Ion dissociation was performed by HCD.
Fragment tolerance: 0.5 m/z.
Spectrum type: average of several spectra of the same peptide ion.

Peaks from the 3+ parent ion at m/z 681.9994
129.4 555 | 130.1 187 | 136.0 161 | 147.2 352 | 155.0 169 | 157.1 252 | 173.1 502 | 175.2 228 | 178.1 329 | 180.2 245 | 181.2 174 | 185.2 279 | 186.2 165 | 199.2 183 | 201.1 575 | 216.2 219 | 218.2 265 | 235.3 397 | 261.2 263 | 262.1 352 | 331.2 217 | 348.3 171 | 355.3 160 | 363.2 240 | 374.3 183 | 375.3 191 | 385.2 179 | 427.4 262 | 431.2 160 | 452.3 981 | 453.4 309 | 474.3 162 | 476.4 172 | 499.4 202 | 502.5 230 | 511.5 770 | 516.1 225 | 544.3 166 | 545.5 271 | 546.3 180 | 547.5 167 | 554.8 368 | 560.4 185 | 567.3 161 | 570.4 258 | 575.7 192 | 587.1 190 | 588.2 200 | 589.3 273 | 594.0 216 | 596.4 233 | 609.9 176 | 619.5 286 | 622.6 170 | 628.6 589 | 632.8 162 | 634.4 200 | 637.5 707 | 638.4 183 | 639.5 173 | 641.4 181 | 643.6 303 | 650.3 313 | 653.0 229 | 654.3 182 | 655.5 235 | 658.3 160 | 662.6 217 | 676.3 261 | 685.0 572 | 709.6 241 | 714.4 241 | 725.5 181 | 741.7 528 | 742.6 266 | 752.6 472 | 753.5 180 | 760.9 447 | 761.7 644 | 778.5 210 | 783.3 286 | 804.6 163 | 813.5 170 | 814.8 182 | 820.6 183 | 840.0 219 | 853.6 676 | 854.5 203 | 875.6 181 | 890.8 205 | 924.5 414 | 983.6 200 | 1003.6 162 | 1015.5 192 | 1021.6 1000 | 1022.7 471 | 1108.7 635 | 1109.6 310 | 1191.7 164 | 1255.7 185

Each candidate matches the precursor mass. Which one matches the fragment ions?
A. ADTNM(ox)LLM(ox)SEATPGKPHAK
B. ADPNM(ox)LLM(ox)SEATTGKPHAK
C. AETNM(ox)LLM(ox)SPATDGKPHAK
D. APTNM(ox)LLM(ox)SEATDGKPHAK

Option C, AETNM(ox)LLM(ox)SPATDGKPHAK.

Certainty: high, 99%
Fragment matches: y1-NH3 at 130.1 | y1 at 147.2 | a2 at 173.1 | b2 at 201.1 | y2 at 218.2 | y3 at 355.3 | y8++ at 427.4 | y4 at 452.3 | y4 iso1 at 453.4 | y10++ at 511.5 | y11++ at 554.8 | b11++ at 596.4 | y12-H2O++ or y6-H2O at 619.5 | y12++ at 628.6 | y6 at 637.5 | y6 iso1 at 638.4 | y13++ at 685.0 | y14++ at 741.7 | y7 at 752.6 | y7 iso1 at 753.5 | y8 at 853.6 | y8 iso1 at 854.5 | y9 at 924.5 | y10 at 1021.6 | y10 iso1 at 1022.7 | y11 at 1108.7 | y11 iso1 at 1109.6 | b11 at 1191.7 | y12 at 1255.7